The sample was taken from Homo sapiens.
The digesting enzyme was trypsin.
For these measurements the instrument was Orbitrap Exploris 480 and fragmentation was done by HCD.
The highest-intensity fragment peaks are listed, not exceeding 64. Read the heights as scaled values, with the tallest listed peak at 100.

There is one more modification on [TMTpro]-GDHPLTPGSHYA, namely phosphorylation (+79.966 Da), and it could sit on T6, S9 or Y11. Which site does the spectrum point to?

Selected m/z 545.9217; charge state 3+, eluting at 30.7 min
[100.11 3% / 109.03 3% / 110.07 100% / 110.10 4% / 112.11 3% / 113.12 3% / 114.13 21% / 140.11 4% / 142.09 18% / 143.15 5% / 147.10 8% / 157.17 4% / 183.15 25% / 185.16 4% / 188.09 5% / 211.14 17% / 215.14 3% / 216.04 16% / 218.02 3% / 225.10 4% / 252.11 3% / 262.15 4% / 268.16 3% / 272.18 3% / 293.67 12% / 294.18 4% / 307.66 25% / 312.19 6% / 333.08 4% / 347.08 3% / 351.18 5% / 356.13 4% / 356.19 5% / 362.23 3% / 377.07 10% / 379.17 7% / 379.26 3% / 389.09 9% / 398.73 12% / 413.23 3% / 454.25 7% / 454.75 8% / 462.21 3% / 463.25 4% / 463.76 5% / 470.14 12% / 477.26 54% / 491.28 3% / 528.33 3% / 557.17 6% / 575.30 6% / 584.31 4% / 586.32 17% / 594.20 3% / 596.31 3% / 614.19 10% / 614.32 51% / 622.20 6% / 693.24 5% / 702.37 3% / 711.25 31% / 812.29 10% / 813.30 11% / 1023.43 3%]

The ion evidence from y2 at 333.08 and y3 at 470.14 matches a modified Y11 and not a modification on S9. Ion evidence (y3 at 470.14, y5 at 614.19 and y6 at 711.25) fits Y11, not T6. The modification sits at Y11, so the peptide is [TMTpro]-GDHPLTPGSHY[Phospho]A.

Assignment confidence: 99%
Interpreted peaks:
110.07 imm. H
183.15 internal PL-CO
211.14 internal PL
215.14 internal LT
216.04 imm. Y(ph)
225.10 internal SH
294.18 internal PLT-H2O
307.66 b3(2+)
312.19 internal PLT
333.08 y2
356.13 y6(2+)
356.19 b4(2+)
362.23 b1
379.17 internal PGSH
454.25 b6-H2O(2+)
454.75 b6-H2O(2+) 13C
463.25 b6(2+)
470.14 y3
477.26 b2
557.17 y4
586.32 a3
596.31 b3-H2O
614.19 y5
614.32 b3
622.20 internal PGSHY[Phospho]
693.24 y6-H2O
711.25 y6
812.29 y7
813.30 y7 13C